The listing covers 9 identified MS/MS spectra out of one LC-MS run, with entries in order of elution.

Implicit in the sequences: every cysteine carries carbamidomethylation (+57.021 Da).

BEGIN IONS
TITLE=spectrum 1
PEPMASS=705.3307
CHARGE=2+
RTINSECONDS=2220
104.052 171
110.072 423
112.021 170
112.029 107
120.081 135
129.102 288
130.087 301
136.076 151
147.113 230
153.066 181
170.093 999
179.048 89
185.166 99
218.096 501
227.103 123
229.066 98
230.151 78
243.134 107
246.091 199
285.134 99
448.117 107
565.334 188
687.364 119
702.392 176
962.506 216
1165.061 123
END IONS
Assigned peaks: immonium M 104.052, immonium H 110.072, immonium F 120.081, y1-H2O+ 129.102, y1-NH3+ 130.087, immonium Y 136.076, y1+ 147.113, a2+ 218.096, b2-NH3+ 229.066, y2-H2O+ 230.151, b2+ 246.091, internal HF 285.134, y5+ 565.334, y6+ 702.392, y8+ 962.506
Candidates: {"NMSDPYHFAVTK": 0.90}

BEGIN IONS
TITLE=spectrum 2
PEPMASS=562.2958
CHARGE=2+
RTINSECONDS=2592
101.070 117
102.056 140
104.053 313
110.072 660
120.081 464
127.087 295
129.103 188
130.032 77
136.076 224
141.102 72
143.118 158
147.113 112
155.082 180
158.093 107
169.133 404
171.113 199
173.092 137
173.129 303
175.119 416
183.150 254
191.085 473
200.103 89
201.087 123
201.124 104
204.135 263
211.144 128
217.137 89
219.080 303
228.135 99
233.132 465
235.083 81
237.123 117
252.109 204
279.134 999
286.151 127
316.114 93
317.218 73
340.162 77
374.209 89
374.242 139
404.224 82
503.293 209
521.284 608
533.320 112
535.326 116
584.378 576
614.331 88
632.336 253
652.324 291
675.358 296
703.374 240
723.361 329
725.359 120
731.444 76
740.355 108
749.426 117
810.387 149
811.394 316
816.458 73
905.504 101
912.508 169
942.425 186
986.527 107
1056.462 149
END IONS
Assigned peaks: immonium M 104.053, immonium F 120.081, y1-H2O+ 129.103, y1+ 147.113, b2-CH4SO+ 155.082, a2+ 191.085, y2+ 204.135, b2+ 219.080, internal GLG 228.135, y3+ 317.218, y4+ 374.242, y6+ 584.378, y7+ 731.444, y9+ 905.504
Candidates: {"M(ox)ASSFPIGLGK": 0.99}

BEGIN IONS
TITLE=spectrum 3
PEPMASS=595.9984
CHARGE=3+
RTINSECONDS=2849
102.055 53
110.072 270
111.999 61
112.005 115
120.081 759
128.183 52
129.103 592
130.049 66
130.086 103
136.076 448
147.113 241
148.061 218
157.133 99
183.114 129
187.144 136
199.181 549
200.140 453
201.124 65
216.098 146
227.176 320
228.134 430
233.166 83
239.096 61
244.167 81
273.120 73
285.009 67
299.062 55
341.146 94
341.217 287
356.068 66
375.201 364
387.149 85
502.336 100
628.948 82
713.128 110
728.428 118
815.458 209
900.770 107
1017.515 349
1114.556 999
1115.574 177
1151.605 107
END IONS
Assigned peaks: immonium E 102.055, immonium F 120.081, y1-H2O+ 129.103, y1-NH3+ 130.086, y1+ 147.113, a2+ 199.181, internal LN-CO 200.140, b2+ 227.176, internal LN 228.134, internal PEN 341.146, b3+ 341.217, internal NLF 375.201, internal PSDS 387.149, y4+ 502.336, y6+ 728.428, y7+ 815.458, y9+ 1017.515, y10+ 1114.556
Candidates: {"ILNLFAPSDSPENIKK": 0.99}

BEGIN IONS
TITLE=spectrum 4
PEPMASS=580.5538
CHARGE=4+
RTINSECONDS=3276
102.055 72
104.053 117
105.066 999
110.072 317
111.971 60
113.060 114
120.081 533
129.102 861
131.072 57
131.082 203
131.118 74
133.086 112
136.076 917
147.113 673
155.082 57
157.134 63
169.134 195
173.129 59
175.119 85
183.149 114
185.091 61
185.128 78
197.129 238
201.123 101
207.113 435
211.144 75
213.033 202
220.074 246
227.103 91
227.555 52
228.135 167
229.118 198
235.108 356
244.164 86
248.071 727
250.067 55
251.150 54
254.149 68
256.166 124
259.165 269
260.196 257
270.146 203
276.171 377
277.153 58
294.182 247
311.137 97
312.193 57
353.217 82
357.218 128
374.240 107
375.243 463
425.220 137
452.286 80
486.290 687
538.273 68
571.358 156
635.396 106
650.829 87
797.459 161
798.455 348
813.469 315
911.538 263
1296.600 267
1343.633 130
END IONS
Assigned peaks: immonium E 102.055, immonium M 104.053, immonium H 110.072, immonium F 120.081, y1-H2O+ 129.102, y1+ 147.113, b4-NH3++ 228.135, internal PGV 254.149, b2+ 276.171, y2-NH3+ 277.153, y2+ 294.182, b3+ 375.243, y3+ 425.220, b5+ 571.358, y11++ 650.829
Candidates: {"FKVPVITSM(ox)HIENPGVEMFK": 0.85}

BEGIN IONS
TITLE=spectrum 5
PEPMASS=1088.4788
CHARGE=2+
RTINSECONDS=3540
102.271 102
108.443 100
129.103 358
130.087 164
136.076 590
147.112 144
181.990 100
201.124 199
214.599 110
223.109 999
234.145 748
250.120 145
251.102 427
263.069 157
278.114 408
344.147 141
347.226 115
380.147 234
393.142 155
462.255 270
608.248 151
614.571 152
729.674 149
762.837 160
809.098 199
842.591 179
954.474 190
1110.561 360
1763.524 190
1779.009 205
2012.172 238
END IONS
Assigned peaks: y1-H2O+ 129.103, y1-NH3+ 130.087, immonium Y 136.076, y1+ 147.112, internal VT 201.124, a2+ 223.109, y2+ 234.145, internal YN-CO 250.120, b2+ 251.102, internal DM(ox) 263.069, internal YN 278.114, internal DID 344.147, y3+ 347.226, internal NYD 393.142, y4+ 462.255, y8+ 954.474, y10+ 1110.561
Candidates: {"SYNYDM(ox)FEGVTYDIDISK": 0.90}

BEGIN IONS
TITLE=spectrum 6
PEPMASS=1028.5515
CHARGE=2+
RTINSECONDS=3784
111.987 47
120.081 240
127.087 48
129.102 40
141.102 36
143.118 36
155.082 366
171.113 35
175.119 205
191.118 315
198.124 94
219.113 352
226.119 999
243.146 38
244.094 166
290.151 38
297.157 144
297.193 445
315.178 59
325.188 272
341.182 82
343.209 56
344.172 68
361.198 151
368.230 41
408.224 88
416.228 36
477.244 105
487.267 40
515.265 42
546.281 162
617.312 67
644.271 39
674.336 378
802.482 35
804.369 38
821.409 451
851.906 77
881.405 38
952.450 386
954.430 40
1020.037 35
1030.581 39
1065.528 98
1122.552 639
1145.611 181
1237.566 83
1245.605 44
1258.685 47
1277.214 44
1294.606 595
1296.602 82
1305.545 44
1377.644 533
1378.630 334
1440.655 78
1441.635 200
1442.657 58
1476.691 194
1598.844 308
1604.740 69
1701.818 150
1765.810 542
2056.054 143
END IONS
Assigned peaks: y1+ 175.119, b3+ 244.094, y5+ 477.244, y8+ 802.482, p-NH3++ 1020.037, y10+ 1030.581, y11+ 1145.611, y12+ 1258.685, y15+ 1598.844
Candidates: {"DAGLTPDKIDDILLVGGSTR": 0.90}

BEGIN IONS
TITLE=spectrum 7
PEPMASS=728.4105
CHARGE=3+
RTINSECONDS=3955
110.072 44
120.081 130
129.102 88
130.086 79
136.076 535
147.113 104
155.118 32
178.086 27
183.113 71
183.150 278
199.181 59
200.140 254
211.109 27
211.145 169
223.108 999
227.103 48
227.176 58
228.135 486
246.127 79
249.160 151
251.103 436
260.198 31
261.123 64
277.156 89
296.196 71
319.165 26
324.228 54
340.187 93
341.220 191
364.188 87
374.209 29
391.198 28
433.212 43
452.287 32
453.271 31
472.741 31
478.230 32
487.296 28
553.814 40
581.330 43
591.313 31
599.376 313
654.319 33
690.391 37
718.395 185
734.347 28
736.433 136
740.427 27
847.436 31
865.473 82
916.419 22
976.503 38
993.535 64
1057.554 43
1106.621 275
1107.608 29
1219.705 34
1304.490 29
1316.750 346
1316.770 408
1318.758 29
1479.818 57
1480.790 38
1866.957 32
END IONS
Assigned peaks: immonium H 110.072, y1-H2O+ 129.102, y1-NH3+ 130.086, immonium Y 136.076, y1+ 147.113, internal PI-CO 183.150, internal II-CO 199.181, internal LN-CO 200.140, internal PI 211.145, a2+ 223.108, internal PE 227.103, internal II 227.176, internal LN 228.135, internal YL-CO 249.160, b2+ 251.103, y2+ 260.198, internal YP 261.123, internal YL 277.156, internal PIL 324.228, internal PEI 340.187, internal LNI 341.220, b3+ 364.188, internal IYP 374.209, internal YLN 391.198, internal PILQ 452.287, internal PEII 453.271, b4+ 478.230, y9++ 553.814, internal PILQE 581.330, b5+ 591.313, y5+ 599.376, y6+ 736.433, y7+ 865.473, y8-NH3+ 976.503, y8+ 993.535, y9+ 1106.621, y10+ 1219.705, y11+ 1316.750, b11+ 1318.758, y12+ 1479.818
Candidates: {"SYLNIIYPILQEHPEIIK": 0.99}

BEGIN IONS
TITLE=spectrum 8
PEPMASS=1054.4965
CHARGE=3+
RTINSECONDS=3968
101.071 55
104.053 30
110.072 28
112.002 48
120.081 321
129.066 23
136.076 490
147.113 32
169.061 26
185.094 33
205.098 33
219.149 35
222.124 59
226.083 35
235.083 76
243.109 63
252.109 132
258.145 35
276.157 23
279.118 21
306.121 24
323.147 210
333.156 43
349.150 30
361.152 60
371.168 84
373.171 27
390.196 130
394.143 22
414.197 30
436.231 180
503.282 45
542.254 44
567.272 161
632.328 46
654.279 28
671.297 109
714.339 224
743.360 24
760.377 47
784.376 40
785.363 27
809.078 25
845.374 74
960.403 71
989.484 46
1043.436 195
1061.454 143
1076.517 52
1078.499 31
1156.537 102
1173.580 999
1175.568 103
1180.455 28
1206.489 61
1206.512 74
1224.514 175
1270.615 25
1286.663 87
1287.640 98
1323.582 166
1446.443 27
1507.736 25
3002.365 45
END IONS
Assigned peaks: immonium Q 101.071, immonium M 104.053, immonium H 110.072, immonium F 120.081, immonium Y 136.076, y1+ 147.113, internal PS 185.094, internal FG 205.098, b2-NH3+ 235.083, internal GQG 243.109, b2+ 252.109, y2-H2O+ 258.145, y2+ 276.157, internal MF 279.118, b3-NH3+ 306.121, b3+ 323.147, internal FGQ 333.156, internal QGY 349.150, y3-NH3+ 373.171, y3+ 390.196, internal FMD 394.143, internal PSTQ 414.197, b4+ 436.231, y4+ 503.282, internal PSTQQ 542.254, b5+ 567.272, y5+ 632.328, internal PSTQQE 671.297, b6+ 714.339, y6-NH3+ 743.360, y6+ 760.377, b7+ 845.374, b8+ 960.403, y8+ 989.484, b9-H2O+ 1043.436, b9+ 1061.454, y9+ 1076.517, b19-NH3++ 1078.499, y10-NH3+ 1156.537, y10+ 1173.580, b10-H2O+ 1206.512, b10+ 1224.514, y11+ 1286.663, b11+ 1323.582
Candidates: {"NHALMFMDTYVFGQGYLPSTQQEINEK": 0.99}

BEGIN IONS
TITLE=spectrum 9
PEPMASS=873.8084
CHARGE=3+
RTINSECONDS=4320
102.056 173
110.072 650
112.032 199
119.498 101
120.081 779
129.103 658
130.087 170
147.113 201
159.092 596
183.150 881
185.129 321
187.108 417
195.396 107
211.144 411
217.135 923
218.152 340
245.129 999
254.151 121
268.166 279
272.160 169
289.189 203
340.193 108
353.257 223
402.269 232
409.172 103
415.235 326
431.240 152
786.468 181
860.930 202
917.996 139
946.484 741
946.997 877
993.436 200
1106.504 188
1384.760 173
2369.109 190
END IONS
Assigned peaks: immonium E 102.056, immonium H 110.072, immonium F 120.081, y1-H2O+ 129.103, y1-NH3+ 130.087, y1+ 147.113, internal PI-CO 183.150, internal LA 185.129, internal PI 211.144, a2+ 217.135, y2+ 218.152, b2+ 245.129, internal VPG 254.151, internal PIG 268.166, y3-NH3+ 272.160, y3+ 289.189, y4+ 402.269, b4+ 415.235, y8+ 786.468, b17++ 860.930, y19++ 946.484, y14+ 1384.760
Candidates: {"FPIGLTVPGSEHGEGELILAAELAAK": 0.90}

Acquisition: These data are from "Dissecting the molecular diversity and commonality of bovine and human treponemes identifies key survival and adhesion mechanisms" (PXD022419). Experimental condition: organism: Treponema pedis; material: cell pellet. Enzymatic digestion was performed using trypsin. Spectra were acquired on Q Exactive.